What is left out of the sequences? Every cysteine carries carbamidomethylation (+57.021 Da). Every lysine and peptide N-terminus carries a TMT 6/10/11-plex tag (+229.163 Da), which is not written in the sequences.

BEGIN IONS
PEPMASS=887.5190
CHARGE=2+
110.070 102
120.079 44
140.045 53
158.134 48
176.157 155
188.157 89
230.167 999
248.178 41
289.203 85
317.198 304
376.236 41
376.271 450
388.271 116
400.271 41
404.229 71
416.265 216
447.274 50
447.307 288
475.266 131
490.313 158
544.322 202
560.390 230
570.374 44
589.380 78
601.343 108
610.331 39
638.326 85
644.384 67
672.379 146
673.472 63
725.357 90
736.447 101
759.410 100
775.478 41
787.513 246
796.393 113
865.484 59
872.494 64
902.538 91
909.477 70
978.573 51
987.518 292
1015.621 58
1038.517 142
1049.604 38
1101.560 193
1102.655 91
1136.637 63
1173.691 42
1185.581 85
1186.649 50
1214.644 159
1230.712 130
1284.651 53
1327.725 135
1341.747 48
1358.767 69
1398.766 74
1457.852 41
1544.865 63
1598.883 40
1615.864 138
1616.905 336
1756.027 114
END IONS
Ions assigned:
376.271,y1
447.307,y2
560.390,y3
673.472,y4
787.513,y5
902.538,y6
1015.621,y7
1102.655,y8
1173.691,y9
1230.712,y10
1358.767,y11
317.198,b1
416.265,b2
544.322,b3
601.343,b4
672.379,b5
759.410,b6
872.494,b7
987.518,b8
1101.560,b9
1214.644,b10
1327.725,b11
1398.766,b12
1341.747,y11-NH3
289.203,a1
388.271,a2
644.384,a5
1186.649,a10
230.167,intact tag
Possible peptides:
- SVQGASLDNILAK | confident
Formula: C72[13C]8H138N18[15N]2O24; Theoretical neutral mass: 1773.0402 Da; Bonds covered: 12 of 12; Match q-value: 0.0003; Residues the ladder does not order: none

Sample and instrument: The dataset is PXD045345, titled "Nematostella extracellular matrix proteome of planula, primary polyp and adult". The origin of the sample is Nematostella vectensis. Sample conditions: material: decellularized mesoglea (extracellular matrix). Proteolysis was carried out with trypsin. Instrument | Q Exactive.